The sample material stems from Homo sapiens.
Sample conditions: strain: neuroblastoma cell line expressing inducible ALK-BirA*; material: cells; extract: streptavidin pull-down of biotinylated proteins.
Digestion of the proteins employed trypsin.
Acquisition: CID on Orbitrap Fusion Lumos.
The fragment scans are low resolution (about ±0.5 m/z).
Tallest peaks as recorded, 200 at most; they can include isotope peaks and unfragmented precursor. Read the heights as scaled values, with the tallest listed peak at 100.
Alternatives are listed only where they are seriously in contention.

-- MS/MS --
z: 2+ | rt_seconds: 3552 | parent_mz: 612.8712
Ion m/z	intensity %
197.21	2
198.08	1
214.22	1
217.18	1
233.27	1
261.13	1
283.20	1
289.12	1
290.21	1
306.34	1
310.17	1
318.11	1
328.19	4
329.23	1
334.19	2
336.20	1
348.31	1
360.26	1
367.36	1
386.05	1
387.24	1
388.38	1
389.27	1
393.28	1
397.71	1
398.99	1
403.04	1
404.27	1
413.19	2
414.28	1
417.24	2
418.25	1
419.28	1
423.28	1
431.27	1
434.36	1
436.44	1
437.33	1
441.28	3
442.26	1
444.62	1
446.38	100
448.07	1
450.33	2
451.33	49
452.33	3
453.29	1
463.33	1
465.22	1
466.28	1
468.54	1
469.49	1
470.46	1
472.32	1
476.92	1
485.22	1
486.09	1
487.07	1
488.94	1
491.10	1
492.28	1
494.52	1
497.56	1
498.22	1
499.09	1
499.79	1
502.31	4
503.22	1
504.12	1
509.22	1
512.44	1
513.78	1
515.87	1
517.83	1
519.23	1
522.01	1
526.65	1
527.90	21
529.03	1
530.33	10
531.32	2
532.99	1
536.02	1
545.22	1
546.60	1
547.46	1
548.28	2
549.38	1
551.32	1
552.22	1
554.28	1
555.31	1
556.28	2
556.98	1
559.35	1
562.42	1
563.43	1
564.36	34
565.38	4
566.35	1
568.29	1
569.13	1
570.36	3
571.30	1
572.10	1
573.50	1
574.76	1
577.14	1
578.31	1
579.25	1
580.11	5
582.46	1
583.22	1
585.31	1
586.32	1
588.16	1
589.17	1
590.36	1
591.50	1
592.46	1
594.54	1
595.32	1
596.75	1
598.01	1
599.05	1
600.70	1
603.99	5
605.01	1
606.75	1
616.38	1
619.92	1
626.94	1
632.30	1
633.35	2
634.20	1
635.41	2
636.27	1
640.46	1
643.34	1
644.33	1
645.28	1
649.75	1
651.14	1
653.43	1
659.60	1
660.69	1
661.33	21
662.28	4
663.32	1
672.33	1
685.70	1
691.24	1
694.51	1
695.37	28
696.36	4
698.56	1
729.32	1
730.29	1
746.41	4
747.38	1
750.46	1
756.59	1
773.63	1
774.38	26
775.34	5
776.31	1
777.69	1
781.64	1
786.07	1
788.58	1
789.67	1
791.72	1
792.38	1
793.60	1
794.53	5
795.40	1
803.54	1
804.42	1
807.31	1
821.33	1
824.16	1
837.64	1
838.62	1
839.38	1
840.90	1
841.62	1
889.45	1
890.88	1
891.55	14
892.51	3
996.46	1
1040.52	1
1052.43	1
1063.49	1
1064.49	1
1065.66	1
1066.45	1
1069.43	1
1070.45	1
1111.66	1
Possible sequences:
- IGYPVMIK(+304.21) 99%
Mods: a TMTpro tag on K8; Error: +0.5 ppm; Matched intensity: 79%; Cleavages seen: 6 of 7; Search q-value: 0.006; Precursor neutral mass: 1223.728 Da
Ion assignments:
m/z 334.19: b3
m/z 446.38: y5^2
m/z 451.33: y1
m/z 452.33: y1+i
m/z 502.31: a5
m/z 527.90: y6^2
m/z 530.33: b5
m/z 531.32: b5+i
m/z 564.36: y2
m/z 565.38: y2+i
m/z 603.99: prec-H2O^2
m/z 633.35: a6
m/z 661.33: b6
m/z 662.28: b6+i
m/z 695.37: y3
m/z 696.36: y3+i
m/z 746.41: a7
m/z 774.38: b7
m/z 775.34: b7+i
m/z 794.53: y4
m/z 795.40: y4+i
m/z 891.55: y5
m/z 892.51: y5+i